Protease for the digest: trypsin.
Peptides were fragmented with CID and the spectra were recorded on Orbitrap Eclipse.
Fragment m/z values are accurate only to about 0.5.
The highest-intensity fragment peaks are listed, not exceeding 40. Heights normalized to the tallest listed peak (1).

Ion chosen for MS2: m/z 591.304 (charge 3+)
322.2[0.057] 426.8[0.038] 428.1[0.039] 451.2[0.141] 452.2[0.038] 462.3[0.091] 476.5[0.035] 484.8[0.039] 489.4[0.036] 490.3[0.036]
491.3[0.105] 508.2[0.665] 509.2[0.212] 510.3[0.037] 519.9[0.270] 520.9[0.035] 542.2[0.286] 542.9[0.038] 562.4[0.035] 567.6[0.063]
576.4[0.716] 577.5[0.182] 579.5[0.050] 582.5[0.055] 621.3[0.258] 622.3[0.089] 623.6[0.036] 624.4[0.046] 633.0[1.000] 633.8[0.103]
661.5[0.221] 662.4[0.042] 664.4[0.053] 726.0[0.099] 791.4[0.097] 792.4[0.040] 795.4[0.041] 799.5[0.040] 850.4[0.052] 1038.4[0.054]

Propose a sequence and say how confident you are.
(tmtpro)-SGTNMGEGLLGEFR
Reliability: very high
Alternatives: none

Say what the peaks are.
322.2: y2, 451.2: y3, 452.2: y3 iso1, 489.4: y9++, 491.3: b7++ or y4-NH3, 508.2: y4, 509.2: y4 iso1, 519.9: b8++, 576.4: b9++, 621.3: y5, 622.3: y5 iso1, 633.0: b10++, 661.5: b11++, 664.4: b4, 726.0: b12++, 791.4: y7, 792.4: y7 iso1, 795.4: b5, 799.5: b13++, 1038.4: b8

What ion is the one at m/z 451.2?
The peak at m/z 451.2 comes from y3, that is, the last 3 residues (EFR), charge 1+.

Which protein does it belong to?
Diacylglycerol kinase epsilon (DGKE, P52429), residues 228 to 241.

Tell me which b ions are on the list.
b4, b5, b8, b9, b10, b11, b12 and b13.